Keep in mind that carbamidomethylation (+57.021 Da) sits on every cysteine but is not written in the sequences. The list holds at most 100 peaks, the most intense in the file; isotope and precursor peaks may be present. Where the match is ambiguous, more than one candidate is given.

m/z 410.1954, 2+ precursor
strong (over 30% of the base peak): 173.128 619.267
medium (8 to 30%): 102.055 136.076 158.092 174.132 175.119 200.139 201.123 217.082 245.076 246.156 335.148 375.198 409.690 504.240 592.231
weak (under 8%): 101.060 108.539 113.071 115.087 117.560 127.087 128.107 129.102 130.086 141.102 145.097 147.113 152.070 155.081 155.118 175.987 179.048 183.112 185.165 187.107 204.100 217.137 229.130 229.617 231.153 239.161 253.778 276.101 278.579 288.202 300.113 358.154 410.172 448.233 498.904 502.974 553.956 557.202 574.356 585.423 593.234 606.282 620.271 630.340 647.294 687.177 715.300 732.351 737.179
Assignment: SLDEEAR
ID confidence: 99%
Could also be: none
Mods: none
Formula: C32H54N10O15
Error: -0.9 ppm
Annotation: y1 (175.12); y2 (246.16); y3 (375.20); y4 (504.24); y5 (619.27); y6 (732.35); b2 (201.12); y1-NH3 (158.09); y2-NH3 (229.13); b2-H2O (183.11); a2 (173.13); int DE-CO (217.08); int DE (245.08); immonium E (102.06); a2 M+1 (174.13); y5 M+1 (620.27)

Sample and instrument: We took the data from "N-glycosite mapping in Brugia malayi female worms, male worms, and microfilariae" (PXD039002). Species: Brugia malayi. Sample details: material: whole worms; time: adult male; treatment: PNGase F deglycosylation in 18O water; extract: total tryptic peptides (no enrichment). Protease for the digest: trypsin. Mass spectrometer: Q Exactive.